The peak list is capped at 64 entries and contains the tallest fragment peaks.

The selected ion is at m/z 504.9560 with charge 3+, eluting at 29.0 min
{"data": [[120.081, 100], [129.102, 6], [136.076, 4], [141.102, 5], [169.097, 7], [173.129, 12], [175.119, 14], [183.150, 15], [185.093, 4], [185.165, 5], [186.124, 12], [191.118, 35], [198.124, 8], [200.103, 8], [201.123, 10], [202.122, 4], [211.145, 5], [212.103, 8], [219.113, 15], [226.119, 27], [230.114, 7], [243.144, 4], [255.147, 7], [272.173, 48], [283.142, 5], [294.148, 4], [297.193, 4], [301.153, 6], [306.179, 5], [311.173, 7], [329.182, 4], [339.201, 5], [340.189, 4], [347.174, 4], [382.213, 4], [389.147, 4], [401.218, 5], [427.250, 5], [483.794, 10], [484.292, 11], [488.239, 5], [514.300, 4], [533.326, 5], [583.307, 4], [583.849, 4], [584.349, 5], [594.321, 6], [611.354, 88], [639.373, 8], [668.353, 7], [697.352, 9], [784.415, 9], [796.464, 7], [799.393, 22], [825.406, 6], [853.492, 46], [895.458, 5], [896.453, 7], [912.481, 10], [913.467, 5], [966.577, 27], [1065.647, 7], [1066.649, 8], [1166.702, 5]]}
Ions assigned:
175.12,y(1) +R
272.17,y(2) +P
401.22,y(3) +E
514.30,y(4) +I
611.35,y(5) +P
306.18,y(5)^2
796.46,y(6) +K(+57.02)
853.49,y(7) +G
427.25,y(7)^2
966.58,y(8) +I
483.79,y(8)^2
1065.65,y(9) +V
533.33,y(9)^2
1166.70,y(10) +T
583.85,y(10)^2
219.11,b(2) +FA
347.17,b(3) +Q
255.15,y(2)-NH3
594.32,y(5)-NH3
639.37,y(11)-NH3^2
191.12,a(2)
173.13,internal-TV-CO
183.15,internal-PI-CO
200.10,internal-AQ
201.12,internal-TV
211.15,internal-PI
212.10,internal-QT-H2O
230.11,internal-QT
283.14,internal-AQT-H2O
301.15,internal-AQT
311.17,internal-QTV-H2O
329.18,internal-QTV
340.19,internal-PIE
120.08,imm F
484.29,y(8)^2 M+1
584.35,y(10)^2 M+1
1066.65,y(9) M+1
Top hit: FAQTVIGK(+57.02)PIEPR
Est. probability: 0.90
Modifications: carbamidomethylation on K8; Molecular formula: C69H113N19O19; Precursor mass error: +0.1 ppm; Explained intensity: 74%; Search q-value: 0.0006; Protein match: Peroxisomal bifunctional enzyme (Ehhadh, Q9DBM2); Taxon: Mus musculus; Order not shown by the fragments: F1-A2

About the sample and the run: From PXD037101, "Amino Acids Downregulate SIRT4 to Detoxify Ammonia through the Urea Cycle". Biological source: Mus musculus. FASP digestion with trypsin, immunoaffinity enrichment of carbamyl-lysine peptides with a pan-anti-carbamyl lysine antibody, desalting; nanoLC C18 reversed-phase on an Orbitrap Fusion Lumos, data-dependent acquisition with HCD fragmentation. Recorded for this sample: material: liver; extract: carbamyl-lysine peptide immunoenrichment. Digestion was done with trypsin. Setup: Orbitrap Fusion Lumos, HCD.